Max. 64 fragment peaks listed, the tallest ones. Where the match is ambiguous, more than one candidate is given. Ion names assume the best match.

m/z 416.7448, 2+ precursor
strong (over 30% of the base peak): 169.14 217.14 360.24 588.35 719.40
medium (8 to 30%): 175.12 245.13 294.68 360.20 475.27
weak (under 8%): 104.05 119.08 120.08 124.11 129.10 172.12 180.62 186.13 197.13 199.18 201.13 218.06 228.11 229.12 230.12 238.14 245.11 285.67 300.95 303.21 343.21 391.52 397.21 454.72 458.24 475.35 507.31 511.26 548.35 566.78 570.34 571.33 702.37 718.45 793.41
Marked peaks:
mz,ion
588.35,y5
217.14,a2
360.24,y3
719.40,y6
475.27,y4
245.13,b2
175.12,y1
360.20,y6++
294.68,y5++
104.05,Imm-M
571.33,y5-NH3
570.34,y5-H2O
201.13,int(LD-CO)
343.21,y3-NH3
702.37,y6-NH3
186.13,int(GK)
229.12,int(LD)
458.24,y4-NH3
285.67,y5-H2O++
303.21,y2
238.14,y4++
Plausible peptides:
- LMLDGKR	secure, 99%
Modifications: none
Precursor mass error: +13.7 ppm
Bonds covered: 6 of 6
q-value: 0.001
Protein: Small ribosomal subunit protein uS7 (rpsG, A0AB35G099)
Protein positions: 30-36
Protein's organism: Leuconostoc gelidum
Order not fixed by the main ion series: none

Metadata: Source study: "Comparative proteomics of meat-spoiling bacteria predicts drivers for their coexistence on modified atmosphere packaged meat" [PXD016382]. Sample conditions: material: bacterial cells; medium: meat simulation medium; time: exponential growth phase. Proteins were cut into peptides with trypsin. The mass spectrometer used was Q Exactive HF-X, with HCD as the fragmentation method.